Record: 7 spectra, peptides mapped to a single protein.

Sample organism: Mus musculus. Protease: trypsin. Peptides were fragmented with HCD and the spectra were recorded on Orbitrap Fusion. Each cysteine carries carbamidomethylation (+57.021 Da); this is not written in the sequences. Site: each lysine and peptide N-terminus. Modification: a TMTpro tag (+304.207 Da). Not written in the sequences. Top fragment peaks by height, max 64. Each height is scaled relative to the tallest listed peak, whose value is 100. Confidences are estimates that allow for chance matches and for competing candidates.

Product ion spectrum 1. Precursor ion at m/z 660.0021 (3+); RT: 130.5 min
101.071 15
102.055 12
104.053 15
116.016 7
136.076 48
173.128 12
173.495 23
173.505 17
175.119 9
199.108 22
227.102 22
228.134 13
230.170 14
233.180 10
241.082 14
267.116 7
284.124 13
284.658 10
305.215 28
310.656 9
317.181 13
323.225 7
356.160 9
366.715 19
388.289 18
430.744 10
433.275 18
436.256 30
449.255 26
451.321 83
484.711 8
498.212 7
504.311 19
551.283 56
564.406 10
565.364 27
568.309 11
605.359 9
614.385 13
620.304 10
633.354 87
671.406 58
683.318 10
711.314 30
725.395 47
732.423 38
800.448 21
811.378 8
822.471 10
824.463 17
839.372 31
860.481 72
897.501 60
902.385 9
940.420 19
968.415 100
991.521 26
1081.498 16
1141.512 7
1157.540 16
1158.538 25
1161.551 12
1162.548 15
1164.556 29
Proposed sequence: MDCQEIPEGYK
Estimated confidence: 0.99
Marked peaks: 101.071 (Q immonium), 102.055 (E immonium), 104.053 (M immonium), 136.076 (Y immonium), 199.108 (int. PE-CO), 227.102 (int. PE), 284.124 (int. PEG), 305.215 (whole tag), 436.256 (b1), 449.255 (y5^2), 451.321 (y1), 551.283 (b2), 614.385 (y2), 671.406 (y3), 683.318 (a3), 711.314 (b3), 800.448 (y4), 811.378 (a4), 839.372 (b4), 897.501 (y5), 940.420 (a5), 968.415 (b5), 1081.498 (b6)
Further peaks fit a co-eluting peptide: QAEVQMYVCNK, charge 3, m/z 660.02; its peaks: 504.311 (b2), 565.364 (y2), 633.354 (b3), 725.395 (y3), 732.423 (b4), 824.463 (y4), 860.481 (b5), 991.521 (b6)

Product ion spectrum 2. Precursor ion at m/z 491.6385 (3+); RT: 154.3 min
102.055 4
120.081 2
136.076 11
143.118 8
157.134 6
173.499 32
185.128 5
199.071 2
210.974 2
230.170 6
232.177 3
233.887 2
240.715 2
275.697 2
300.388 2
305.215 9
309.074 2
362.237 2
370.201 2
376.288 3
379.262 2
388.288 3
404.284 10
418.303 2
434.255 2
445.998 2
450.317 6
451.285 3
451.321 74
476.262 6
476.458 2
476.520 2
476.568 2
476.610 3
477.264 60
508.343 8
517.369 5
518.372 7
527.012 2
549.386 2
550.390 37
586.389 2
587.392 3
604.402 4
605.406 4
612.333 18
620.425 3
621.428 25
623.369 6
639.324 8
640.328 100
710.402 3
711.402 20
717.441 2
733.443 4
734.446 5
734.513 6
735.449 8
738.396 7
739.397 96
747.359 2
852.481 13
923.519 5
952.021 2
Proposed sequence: GDYVLAVK
Estimated confidence: 0.99
Marked peaks: 136.076 (Y immonium), 157.134 (int. LA-CO), 185.128 (int. LA), 275.697 (y2^2), 305.215 (whole tag), 362.237 (b1), 451.321 (y1), 477.264 (b2), 550.390 (y2), 604.402 (y3-NH3), 612.333 (a3), 621.428 (y3), 640.328 (b3), 711.402 (a4), 734.513 (y4), 739.397 (b4), 852.481 (b5), 923.519 (b6)

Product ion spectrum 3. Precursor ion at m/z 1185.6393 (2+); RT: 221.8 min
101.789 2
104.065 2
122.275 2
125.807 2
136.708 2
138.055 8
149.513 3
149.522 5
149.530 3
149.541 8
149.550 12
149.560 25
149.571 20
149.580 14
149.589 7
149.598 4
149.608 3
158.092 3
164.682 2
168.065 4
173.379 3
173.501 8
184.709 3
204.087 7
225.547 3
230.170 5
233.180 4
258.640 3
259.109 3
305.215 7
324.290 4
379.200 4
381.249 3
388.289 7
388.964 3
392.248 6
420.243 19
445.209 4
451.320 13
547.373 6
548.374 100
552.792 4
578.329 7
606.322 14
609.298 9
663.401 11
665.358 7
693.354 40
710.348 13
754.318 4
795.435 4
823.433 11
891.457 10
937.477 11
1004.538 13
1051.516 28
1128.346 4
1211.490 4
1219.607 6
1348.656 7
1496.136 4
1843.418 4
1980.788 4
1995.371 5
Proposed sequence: SGCTINNPAEFIVDPK
Estimated confidence: 0.99
Marked peaks: 305.215 (whole tag), 392.248 (b1), 445.209 (int. PAEF), 451.320 (y1), 548.374 (y2), 609.298 (b3), 663.401 (y3), 710.348 (b4), 795.435 (a5), 823.433 (b5), 937.477 (b6), 1051.516 (b7), 1219.607 (b9), 1348.656 (b10)

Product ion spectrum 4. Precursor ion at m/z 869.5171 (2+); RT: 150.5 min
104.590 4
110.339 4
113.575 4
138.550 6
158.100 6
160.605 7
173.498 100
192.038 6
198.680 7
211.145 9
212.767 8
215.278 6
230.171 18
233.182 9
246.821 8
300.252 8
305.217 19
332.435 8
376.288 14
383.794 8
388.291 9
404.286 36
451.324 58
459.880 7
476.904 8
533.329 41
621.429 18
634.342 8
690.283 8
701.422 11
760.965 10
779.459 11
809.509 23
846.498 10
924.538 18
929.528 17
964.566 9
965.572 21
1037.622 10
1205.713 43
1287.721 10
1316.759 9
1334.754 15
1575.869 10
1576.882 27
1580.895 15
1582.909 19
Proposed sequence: VEPAIDTSGIK
Estimated confidence: 0.99
Marked peaks: 305.217 (whole tag), 376.288 (a1), 404.286 (b1), 451.324 (y1), 533.329 (b2), 621.429 (y3), 701.422 (b4), 809.509 (y5), 924.538 (y6), 929.528 (b6), 1037.622 (y7), 1205.713 (y9), 1287.721 (b10), 1334.754 (y10)

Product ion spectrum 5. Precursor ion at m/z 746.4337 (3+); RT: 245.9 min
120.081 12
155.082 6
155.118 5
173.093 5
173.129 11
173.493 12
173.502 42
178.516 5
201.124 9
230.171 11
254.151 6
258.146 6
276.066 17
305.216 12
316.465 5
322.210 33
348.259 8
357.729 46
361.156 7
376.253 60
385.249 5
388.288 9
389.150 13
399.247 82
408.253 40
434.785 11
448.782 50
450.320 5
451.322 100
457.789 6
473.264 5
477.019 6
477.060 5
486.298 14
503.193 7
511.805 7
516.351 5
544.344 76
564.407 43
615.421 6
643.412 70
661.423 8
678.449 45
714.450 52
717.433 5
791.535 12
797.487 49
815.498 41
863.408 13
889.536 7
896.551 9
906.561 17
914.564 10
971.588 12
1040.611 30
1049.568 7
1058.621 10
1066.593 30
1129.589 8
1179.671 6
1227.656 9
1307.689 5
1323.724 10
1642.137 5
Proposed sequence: APAVATVGSICDLNLK
Estimated confidence: 0.99
Marked peaks: 155.082 (int. AT-H2O), 173.093 (int. AT), 173.129 (int. TV-CO), 201.124 (int. TV), 258.146 (int. TVG), 276.066 (int. CD), 305.216 (whole tag), 348.259 (a1), 361.156 (int. SIC), 376.253 (b1), 389.150 (int. ICD), 451.322 (y1), 503.193 (int. CDLN), 516.351 (a3), 544.344 (b3), 564.407 (y2), 615.421 (a4), 643.412 (b4), 661.423 (y3-NH3), 678.449 (y3), 714.450 (b5), 791.535 (y4), 797.487 (b6-H2O), 815.498 (b6), 889.536 (y5-NH3), 896.551 (b7-H2O), 906.561 (y5), 914.564 (b7), 971.588 (b8), 1040.611 (b9-H2O), 1049.568 (y6-NH3), 1058.621 (b9), 1066.593 (y6), 1179.671 (y7), 1323.724 (y9)

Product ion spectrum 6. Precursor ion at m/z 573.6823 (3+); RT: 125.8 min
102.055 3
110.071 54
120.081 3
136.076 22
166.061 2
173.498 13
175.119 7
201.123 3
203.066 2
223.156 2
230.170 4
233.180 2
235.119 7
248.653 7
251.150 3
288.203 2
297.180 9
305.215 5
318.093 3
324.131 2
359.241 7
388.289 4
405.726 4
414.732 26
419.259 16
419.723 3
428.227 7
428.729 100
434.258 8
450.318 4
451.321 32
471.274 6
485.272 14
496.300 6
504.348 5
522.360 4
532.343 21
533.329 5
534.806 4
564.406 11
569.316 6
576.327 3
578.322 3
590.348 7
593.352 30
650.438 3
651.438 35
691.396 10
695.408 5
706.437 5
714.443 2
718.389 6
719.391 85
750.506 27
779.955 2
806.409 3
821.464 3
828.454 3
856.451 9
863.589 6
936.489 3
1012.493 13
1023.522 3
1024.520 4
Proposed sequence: EVGEHLVSIK
Estimated confidence: 0.99
Marked peaks: 102.055 (E immonium), 110.071 (H immonium), 201.123 (int. SI), 223.156 (int. HL-CO), 251.150 (int. HL), 305.215 (whole tag), 324.131 (int. GEH), 419.723 (b5-H2O^2), 428.729 (b5^2), 434.258 (b1), 451.321 (y1), 485.272 (b6^2), 533.329 (b2), 534.806 (b7^2), 564.406 (y2), 569.316 (b8-H2O^2), 578.322 (b8^2), 590.348 (b3), 651.438 (y3), 691.396 (a4), 719.391 (b4), 750.506 (y4), 828.454 (a5), 856.451 (b5), 863.589 (y5)
Further peaks fit a co-eluting peptide: NLYSDDIPHALR, charge 3, m/z 573.31; its peaks: 175.119 (y1), 288.203 (y2), 359.241 (y3), 496.300 (y4), 532.343 (b2), 593.352 (y5), 695.408 (b3), 706.437 (y6), 821.464 (y7), 936.489 (y8), 1012.493 (b6), 1023.522 (y9)

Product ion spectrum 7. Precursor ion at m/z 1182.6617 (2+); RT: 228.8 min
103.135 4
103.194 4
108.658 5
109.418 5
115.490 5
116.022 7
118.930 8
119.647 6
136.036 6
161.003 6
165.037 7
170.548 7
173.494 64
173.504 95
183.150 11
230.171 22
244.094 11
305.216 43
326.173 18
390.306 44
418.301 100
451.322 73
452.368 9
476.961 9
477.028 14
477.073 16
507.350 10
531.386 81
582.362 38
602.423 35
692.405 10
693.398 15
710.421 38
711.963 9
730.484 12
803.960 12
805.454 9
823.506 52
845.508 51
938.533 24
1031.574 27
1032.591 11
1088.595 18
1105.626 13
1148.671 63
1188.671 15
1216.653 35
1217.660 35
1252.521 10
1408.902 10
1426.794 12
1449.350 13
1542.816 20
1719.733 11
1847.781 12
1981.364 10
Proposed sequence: ILAQDGEGQPIDIQMK
Estimated confidence: 0.99
Marked peaks: 244.094 (int. QD), 305.216 (whole tag), 326.173 (int. PID), 390.306 (a1), 418.301 (b1), 451.322 (y1), 531.386 (b2), 582.362 (y2), 602.423 (b3), 693.398 (y3-NH3), 710.421 (y3), 730.484 (b4), 823.506 (y4), 845.508 (b5), 938.533 (y5), 1031.574 (b7), 1088.595 (b8), 1148.671 (y7), 1216.653 (b9), 1217.660 (b9 13C), 1426.794 (b11)

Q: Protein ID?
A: Filamin-B (Flnb, Q80X90).